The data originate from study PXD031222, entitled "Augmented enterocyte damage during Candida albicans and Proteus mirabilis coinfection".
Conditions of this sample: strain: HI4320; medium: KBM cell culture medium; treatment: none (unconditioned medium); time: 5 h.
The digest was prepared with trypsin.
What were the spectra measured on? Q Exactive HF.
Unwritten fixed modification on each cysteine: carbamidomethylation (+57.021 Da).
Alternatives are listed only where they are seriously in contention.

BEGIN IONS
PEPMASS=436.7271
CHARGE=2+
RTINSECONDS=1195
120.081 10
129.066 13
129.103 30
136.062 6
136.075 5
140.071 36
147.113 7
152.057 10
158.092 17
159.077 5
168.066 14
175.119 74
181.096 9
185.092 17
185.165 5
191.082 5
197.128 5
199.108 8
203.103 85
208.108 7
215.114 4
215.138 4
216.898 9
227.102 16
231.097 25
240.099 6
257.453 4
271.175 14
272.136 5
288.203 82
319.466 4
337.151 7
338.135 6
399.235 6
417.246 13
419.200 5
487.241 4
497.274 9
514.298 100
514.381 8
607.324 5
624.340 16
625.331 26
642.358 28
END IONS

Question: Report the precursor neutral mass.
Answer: It comes to 871.440 Da, via (m/z − 1.00728) × 2.

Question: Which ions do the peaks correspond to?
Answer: [(175.119, "y1 +R"), (288.203, "y2 +I"), (417.246, "y3 +E"), (514.298, "y4 +P"), (642.358, "y5 +Q"), (231.097, "b2 +TE"), (158.092, "y1-NH3"), (271.175, "y2-NH3"), (399.235, "y3-H2O"), (497.274, "y4-NH3"), (624.340, "y5-H2O"), (625.331, "y5-NH3"), (203.103, "a2"), (199.108, "internal-PE-CO"), (227.102, "internal-PE")]

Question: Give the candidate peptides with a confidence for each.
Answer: TEQPEIR [confident]